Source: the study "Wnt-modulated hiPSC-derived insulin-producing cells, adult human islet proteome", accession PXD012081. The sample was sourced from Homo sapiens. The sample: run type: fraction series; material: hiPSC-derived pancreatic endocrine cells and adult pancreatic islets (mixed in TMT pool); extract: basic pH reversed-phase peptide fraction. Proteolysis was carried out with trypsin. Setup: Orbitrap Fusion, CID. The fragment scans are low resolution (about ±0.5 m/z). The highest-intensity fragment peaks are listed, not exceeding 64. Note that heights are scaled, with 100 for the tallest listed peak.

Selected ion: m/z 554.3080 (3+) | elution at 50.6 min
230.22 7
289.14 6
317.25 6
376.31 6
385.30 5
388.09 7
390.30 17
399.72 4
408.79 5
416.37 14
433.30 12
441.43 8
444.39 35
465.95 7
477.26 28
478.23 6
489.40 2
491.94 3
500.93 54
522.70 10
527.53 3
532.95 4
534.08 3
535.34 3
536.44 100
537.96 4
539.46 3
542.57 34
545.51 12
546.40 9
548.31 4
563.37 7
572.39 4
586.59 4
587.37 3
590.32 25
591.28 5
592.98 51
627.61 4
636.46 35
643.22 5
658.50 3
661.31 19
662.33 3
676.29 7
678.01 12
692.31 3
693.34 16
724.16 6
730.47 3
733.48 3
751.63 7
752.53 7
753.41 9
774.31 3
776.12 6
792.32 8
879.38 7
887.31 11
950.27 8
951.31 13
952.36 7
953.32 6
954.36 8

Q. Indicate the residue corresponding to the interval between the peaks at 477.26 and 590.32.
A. Between the peaks lies a gap of 113.06, matching leucine or isoleucine (L/I), for which the residue mass is 113.08.

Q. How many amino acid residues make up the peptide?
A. The peptide has 13 residues.

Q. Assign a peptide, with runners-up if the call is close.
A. (+229.16)-EVETQALALSTNR 0.99

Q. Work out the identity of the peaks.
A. 289.14 y(2)+, 390.30 y(3)+, 477.26 y(4)+, 590.32 y(5)+, 661.31 y(6)+, 537.96 y(10)++, 444.39 b(6)++, 500.93 b(7)++, 536.44 b(8)++, 592.98 b(9)++, 636.46 b(10)++, 572.39 y(5)-H2O+, 678.01 b(11)-H2O++, 591.28 y(5)+ isotope, 662.33 y(6)+ isotope

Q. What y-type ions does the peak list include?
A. y2, y3, y4, y5, y6 and y10.